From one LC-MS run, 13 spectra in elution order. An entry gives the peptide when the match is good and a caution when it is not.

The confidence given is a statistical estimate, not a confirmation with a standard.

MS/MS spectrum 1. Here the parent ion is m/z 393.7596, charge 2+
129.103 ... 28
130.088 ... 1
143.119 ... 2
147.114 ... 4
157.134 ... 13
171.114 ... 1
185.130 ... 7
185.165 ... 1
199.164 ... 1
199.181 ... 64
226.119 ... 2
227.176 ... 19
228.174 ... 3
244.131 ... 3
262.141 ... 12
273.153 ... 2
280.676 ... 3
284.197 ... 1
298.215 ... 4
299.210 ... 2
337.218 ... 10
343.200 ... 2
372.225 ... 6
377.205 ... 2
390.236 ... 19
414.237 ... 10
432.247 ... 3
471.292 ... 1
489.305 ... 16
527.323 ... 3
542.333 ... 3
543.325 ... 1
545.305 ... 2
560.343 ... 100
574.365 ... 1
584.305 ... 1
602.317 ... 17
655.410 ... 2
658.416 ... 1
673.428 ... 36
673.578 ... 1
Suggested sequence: LLAVKDK
Probability: 0.95
Fragment assignments: 129.103 -> y1-H2O | 130.088 -> y1-NH3 | 143.119 -> int(AV-CO) | 147.114 -> y1 | 157.134 -> int(LA-CO) | 171.114 -> int(AV) | 185.130 -> int(LA) | 199.181 -> a2 | 227.176 -> b2 | 228.174 -> int(VK) | 244.131 -> y2-H2O | 262.141 -> y2 | 280.676 -> y5 2+ | 284.197 -> int(LAV) | 298.215 -> b3 | 299.210 -> int(AVK) | 337.218 -> y6 2+ | 343.200 -> int(VKD) | 372.225 -> y3-H2O | 390.236 -> y3 | 414.237 -> int(AVKD) | 471.292 -> y4-H2O | 489.305 -> y4 | 542.333 -> y5-H2O | 560.343 -> y5 | 673.428 -> y6

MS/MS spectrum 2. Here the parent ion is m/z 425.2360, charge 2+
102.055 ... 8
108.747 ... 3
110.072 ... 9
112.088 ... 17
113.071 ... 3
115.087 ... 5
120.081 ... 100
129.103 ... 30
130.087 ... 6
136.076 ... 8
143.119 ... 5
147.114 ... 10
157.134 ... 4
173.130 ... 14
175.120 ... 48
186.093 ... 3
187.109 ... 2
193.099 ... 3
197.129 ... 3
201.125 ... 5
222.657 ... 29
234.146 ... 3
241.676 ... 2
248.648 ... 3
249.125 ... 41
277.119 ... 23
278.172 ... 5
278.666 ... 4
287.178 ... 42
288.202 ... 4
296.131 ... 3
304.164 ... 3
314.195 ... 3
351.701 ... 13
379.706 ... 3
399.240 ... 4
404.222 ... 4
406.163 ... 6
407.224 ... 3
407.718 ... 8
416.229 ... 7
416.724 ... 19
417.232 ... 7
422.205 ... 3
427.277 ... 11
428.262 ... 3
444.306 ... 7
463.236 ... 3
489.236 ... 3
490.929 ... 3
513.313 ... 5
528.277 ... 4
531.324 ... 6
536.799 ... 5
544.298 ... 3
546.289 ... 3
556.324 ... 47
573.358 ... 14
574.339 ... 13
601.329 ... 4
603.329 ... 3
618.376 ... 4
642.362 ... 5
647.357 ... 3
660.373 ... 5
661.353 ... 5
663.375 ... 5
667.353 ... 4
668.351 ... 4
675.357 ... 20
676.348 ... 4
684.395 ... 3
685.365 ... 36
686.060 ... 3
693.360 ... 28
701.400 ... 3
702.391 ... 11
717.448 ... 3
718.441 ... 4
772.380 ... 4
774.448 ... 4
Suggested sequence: unidentified

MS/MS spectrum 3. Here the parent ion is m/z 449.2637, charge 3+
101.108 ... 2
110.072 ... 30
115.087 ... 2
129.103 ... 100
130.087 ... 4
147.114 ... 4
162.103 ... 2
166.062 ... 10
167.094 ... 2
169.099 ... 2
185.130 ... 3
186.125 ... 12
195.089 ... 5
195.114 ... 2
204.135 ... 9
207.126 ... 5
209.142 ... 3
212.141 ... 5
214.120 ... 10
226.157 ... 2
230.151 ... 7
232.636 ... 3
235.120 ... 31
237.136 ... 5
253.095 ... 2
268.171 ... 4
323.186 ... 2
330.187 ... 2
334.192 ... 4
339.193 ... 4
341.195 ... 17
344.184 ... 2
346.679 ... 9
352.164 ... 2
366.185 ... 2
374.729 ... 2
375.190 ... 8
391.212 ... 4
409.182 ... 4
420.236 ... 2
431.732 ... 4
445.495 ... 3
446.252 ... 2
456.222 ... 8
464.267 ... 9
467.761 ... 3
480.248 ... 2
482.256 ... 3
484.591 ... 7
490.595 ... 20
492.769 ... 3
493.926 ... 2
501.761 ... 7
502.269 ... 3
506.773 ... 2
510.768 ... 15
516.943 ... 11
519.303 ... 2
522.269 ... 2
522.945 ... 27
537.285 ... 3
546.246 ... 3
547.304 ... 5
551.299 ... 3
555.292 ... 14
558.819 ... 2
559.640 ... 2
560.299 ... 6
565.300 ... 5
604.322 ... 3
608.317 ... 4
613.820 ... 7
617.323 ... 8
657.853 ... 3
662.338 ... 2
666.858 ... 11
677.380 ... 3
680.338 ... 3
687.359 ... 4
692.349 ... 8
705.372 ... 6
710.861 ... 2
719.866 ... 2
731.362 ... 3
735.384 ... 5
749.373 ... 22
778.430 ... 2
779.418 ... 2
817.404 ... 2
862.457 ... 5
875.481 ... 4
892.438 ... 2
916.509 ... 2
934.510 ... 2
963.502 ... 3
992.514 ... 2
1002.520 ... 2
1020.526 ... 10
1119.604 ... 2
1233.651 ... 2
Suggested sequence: unassigned
A peptide near this m/z would explain some peaks: TKPHVNVGTIGHVDHGK, 4+, precursor 449.75. Ions: 147.114 -> y1 | 204.135 -> y2 | 230.151 -> b2 | 341.195 -> y3 | 456.222 -> y4 | 555.292 -> y5 | 692.349 -> y6 | 749.373 -> y7 | 862.457 -> y8 | 934.510 -> b9 | 963.502 -> y9 | 1020.526 -> y10

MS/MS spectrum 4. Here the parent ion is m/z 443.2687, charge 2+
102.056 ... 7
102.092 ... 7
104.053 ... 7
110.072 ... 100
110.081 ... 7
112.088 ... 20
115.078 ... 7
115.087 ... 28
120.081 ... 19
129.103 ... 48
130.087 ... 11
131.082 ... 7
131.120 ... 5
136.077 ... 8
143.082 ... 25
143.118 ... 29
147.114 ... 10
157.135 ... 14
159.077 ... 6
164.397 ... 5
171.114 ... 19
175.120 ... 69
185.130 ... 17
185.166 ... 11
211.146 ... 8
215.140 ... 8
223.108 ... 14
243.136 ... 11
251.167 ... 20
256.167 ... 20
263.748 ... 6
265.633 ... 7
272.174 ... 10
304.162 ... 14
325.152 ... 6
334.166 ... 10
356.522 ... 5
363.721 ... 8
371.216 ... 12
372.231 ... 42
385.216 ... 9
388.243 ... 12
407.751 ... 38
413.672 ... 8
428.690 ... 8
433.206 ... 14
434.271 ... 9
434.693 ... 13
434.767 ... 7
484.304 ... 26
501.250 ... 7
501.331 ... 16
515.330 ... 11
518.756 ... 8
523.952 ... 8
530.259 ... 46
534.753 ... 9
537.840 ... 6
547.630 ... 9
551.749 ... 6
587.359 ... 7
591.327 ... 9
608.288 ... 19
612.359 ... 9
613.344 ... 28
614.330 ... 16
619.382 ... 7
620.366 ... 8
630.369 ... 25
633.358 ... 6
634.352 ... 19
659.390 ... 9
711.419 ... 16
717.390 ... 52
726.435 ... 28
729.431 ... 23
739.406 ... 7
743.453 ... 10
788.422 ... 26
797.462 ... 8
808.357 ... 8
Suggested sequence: AALELGRR
Probability: 0.90
Fragment assignments: 102.056 -> imm. E | 112.088 -> imm. R-NH3 | 115.087 -> a2 | 143.082 -> b2 | 175.120 -> y1 | 251.167 -> y4 2+ | 256.167 -> b3 | 363.721 -> y6-NH3 2+ | 371.216 -> y3-NH3 | 372.231 -> y6 2+ | 385.216 -> b4 | 388.243 -> y3 | 407.751 -> y7 2+ | 484.304 -> y4-NH3 | 501.331 -> y4 | 612.359 -> y5-H2O | 613.344 -> y5-NH3 | 630.369 -> y5 | 711.419 -> b7 | 726.435 -> y6-NH3 | 743.453 -> y6 | 797.462 -> y7-NH3

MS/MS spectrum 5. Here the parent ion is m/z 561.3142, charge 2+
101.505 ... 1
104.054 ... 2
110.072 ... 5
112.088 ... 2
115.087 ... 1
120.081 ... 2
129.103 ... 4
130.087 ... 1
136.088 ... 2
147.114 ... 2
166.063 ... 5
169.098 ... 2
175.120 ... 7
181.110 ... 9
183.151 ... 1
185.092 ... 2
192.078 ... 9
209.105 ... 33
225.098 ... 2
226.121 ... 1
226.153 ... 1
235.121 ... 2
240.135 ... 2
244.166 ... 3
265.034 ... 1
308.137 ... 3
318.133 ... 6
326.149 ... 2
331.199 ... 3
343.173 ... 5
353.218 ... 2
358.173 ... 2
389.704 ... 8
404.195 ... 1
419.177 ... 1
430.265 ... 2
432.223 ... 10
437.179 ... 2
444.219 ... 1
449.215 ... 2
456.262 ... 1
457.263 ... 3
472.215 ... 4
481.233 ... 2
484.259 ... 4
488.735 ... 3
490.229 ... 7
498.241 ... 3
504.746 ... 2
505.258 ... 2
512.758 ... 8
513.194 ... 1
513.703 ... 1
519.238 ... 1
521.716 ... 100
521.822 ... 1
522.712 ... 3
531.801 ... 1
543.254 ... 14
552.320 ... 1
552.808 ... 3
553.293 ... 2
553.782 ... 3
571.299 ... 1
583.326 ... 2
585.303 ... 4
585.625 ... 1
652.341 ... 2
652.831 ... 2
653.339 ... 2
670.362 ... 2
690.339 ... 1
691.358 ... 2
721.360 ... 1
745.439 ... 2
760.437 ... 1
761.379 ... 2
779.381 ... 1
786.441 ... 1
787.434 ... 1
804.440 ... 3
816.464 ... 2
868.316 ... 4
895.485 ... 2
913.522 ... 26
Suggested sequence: no reliable match

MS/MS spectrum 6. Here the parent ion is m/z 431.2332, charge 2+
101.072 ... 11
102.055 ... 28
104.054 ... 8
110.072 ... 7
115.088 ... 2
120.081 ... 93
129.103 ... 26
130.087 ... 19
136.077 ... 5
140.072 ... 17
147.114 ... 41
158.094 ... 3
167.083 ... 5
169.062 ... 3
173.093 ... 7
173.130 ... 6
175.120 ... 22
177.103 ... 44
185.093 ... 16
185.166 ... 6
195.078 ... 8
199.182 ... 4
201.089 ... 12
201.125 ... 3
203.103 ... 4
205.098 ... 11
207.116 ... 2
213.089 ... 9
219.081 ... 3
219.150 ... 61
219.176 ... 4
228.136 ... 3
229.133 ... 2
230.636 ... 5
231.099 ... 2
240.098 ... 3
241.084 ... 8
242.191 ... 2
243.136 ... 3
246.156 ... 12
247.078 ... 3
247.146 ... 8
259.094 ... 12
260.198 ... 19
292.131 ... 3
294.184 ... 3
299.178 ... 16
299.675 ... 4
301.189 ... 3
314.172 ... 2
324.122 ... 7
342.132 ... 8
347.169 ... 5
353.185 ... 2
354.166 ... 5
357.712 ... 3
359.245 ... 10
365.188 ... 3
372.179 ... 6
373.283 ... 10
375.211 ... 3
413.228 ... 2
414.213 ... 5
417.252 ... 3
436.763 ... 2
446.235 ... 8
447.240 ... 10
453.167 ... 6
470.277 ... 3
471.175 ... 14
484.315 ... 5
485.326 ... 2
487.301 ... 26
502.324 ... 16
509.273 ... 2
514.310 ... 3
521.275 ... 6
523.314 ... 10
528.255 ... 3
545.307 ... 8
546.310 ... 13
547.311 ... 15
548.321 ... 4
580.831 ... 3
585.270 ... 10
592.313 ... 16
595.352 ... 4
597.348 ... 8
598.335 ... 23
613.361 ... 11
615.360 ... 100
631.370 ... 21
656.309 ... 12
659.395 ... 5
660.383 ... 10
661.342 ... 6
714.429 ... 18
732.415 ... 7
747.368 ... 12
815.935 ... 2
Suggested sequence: ETEELIK
Probability: 0.98
Fragment assignments: 102.055 -> a1 | 129.103 -> y1-H2O | 130.087 -> y1-NH3 | 147.114 -> y1 | 203.103 -> a2 | 213.089 -> b2-H2O | 231.099 -> b2 | 260.198 -> y2 | 342.132 -> b3-H2O | 373.283 -> y3 | 471.175 -> b4-H2O | 484.315 -> y4-H2O | 502.324 -> y4 | 613.361 -> y5-H2O | 631.370 -> y5 | 732.415 -> y6
Looks chimeric with: FVQQLAR, 2+, precursor 431.25. Ions: 175.120 -> y1 | 246.156 -> y2 | 247.146 -> b2 | 359.245 -> y3 | 487.301 -> y4 | 615.360 -> y5 | 714.429 -> y6

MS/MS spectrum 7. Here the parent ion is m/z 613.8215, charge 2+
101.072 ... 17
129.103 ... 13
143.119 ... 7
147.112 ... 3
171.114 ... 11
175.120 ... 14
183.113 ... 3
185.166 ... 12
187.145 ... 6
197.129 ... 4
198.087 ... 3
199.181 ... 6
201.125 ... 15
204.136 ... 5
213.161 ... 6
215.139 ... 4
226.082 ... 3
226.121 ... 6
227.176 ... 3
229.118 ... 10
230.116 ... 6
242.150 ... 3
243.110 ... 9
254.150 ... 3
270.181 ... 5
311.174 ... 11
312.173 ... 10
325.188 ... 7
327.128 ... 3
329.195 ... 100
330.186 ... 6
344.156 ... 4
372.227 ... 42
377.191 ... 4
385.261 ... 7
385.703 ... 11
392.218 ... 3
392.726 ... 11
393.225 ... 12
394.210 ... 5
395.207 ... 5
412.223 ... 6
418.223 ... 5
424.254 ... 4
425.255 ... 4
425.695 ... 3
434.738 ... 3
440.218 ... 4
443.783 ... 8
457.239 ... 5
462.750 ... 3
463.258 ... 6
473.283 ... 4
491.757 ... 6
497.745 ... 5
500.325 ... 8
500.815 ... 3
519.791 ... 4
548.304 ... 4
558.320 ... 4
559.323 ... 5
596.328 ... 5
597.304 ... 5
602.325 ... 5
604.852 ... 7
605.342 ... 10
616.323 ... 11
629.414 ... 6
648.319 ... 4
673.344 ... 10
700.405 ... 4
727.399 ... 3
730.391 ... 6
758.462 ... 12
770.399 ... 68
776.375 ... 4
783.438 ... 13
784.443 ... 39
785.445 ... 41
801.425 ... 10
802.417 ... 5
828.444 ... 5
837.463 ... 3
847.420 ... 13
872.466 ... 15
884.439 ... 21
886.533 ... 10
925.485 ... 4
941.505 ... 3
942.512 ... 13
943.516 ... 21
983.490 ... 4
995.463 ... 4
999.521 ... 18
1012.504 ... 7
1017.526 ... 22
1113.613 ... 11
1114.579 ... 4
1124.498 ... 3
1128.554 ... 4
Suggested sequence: unidentified

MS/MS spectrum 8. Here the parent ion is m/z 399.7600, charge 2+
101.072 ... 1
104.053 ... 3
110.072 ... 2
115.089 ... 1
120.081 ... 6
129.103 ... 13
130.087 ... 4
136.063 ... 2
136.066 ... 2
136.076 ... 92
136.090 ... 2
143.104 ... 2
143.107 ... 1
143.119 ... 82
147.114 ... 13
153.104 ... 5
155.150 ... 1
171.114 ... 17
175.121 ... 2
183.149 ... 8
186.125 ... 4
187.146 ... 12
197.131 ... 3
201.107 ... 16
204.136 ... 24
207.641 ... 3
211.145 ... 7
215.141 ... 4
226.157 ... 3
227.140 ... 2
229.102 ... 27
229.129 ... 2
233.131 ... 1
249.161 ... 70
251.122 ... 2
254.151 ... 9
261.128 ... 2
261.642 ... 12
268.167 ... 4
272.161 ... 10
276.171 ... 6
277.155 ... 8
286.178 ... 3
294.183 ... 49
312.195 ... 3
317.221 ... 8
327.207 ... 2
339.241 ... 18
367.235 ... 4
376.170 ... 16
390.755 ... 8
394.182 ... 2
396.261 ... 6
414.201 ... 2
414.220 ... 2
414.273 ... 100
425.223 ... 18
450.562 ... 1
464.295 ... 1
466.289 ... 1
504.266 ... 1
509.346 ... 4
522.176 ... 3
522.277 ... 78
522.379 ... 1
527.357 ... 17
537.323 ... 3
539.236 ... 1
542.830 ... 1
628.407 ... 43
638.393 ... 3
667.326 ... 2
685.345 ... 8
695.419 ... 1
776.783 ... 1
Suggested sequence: GLTLPLGK
Probability: 0.98
Fragment assignments: 129.103 -> y1-H2O | 130.087 -> y1-NH3 | 143.119 -> a2 | 147.114 -> y1 | 153.104 -> b2-H2O | 171.114 -> b2 | 186.125 -> y2-H2O | 204.136 -> y2 | 207.641 -> y4 2+ | 254.151 -> b3-H2O | 268.167 -> int(PLG) | 272.161 -> b3 | 294.183 -> int(TLP-H2O) | 312.195 -> int(TLP) | 317.221 -> y3 | 367.235 -> b4-H2O | 390.755 -> precursor-H2O 2+ | 396.261 -> y4-H2O | 414.273 -> y4 | 527.357 -> y5 | 628.407 -> y6

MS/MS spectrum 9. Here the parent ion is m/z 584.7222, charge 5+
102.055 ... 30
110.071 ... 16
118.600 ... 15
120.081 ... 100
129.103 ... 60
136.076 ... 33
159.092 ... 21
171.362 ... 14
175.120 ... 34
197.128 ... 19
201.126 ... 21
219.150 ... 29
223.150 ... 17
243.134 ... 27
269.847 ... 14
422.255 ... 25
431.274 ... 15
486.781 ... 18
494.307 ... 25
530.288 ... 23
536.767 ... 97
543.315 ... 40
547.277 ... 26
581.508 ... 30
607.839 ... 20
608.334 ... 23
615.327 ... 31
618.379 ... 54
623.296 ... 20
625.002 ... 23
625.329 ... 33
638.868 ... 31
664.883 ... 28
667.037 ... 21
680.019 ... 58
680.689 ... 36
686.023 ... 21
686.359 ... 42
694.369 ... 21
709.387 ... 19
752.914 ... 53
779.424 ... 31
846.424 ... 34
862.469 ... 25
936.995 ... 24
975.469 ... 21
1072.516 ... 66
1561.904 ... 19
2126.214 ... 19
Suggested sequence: none found

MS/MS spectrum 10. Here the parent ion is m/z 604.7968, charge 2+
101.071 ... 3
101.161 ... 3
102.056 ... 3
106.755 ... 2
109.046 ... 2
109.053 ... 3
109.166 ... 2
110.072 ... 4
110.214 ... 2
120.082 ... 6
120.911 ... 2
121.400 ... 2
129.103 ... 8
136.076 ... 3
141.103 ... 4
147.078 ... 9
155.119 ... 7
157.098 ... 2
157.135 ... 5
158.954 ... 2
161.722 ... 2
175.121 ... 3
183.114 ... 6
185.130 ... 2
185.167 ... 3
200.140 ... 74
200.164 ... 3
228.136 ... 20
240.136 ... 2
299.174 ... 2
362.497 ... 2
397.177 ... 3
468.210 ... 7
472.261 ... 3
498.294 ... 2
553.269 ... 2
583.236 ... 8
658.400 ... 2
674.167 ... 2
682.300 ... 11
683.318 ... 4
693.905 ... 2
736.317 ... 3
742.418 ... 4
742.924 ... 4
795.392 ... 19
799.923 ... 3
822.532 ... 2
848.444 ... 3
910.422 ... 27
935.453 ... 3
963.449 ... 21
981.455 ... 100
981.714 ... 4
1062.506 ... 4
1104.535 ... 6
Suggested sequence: none found

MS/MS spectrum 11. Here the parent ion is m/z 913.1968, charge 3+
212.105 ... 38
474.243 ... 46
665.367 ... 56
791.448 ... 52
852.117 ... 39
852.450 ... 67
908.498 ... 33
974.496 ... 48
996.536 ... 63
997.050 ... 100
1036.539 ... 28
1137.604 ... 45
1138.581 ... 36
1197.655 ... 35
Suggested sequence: unknown

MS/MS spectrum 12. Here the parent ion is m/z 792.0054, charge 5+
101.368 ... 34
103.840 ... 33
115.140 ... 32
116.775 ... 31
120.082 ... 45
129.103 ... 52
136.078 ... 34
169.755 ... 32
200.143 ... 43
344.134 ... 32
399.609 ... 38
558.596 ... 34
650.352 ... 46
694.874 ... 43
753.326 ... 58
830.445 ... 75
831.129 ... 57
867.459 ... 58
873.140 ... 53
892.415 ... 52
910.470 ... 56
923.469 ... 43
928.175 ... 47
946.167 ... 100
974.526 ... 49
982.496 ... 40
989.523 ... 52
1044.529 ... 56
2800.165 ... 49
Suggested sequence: unknown

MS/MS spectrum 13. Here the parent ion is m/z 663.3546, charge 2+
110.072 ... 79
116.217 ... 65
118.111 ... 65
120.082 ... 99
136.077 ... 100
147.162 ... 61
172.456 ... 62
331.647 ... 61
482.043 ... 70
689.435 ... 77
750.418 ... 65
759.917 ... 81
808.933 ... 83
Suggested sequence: EALDFYNRGLK
Probability: 0.35
Fragment assignments: 120.082 -> imm. F | 136.077 -> imm. Y | 750.418 -> y6

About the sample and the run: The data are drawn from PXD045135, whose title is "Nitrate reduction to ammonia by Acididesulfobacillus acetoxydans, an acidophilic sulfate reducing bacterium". This one is from Acididesulfobacillus acetoxydans. Recorded for this sample: strain: DSM 29876; material: cells; medium: anoxic basal medium with glycerol and yeast extract; time: mid-exponential phase; treatment: nitrate as electron acceptor (20 mM nitrate). The sample was digested using trypsin. Spectra were acquired by HCD fragmentation; the instrument was Orbitrap Exploris 480.